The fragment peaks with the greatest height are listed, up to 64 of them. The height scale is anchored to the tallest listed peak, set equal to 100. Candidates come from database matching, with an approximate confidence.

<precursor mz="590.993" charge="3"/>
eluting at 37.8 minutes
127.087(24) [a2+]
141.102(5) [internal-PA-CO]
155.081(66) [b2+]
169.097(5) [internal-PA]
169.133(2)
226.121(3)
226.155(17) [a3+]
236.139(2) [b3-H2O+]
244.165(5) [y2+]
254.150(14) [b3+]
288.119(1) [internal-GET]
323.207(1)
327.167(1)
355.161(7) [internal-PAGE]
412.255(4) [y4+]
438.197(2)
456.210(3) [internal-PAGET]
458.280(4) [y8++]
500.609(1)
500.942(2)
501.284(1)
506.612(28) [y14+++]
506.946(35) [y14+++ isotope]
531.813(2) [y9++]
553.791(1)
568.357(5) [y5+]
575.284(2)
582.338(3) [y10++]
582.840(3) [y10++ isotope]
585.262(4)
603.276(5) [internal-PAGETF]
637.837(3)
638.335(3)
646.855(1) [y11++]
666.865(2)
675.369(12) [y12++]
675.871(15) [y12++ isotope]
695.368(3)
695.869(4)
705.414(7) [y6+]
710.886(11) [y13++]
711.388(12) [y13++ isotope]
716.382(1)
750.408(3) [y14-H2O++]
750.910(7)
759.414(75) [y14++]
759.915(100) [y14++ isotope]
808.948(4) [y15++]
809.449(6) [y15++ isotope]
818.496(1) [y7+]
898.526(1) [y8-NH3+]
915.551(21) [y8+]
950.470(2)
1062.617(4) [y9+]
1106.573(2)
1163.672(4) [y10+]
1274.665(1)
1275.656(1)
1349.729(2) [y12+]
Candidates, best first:
  GPVPAGETFPIHRPAPK 99%
Mods: none | Monoisotopic mass: 1769.9577 Da | Matched intensity: 91% | Bond coverage: 13 of 16 | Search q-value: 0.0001 | From protein: ATP synthase subunit beta (atpD, P26527) | Residues: 112-128 | Species: Synechocystis sp.

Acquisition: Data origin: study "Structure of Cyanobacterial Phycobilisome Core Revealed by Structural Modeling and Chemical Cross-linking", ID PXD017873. The origin of the sample is Synechocystis sp. PCC 6803 substr. GT-S. Cleaved with trypsin. The measurements were made on Q Exactive HF.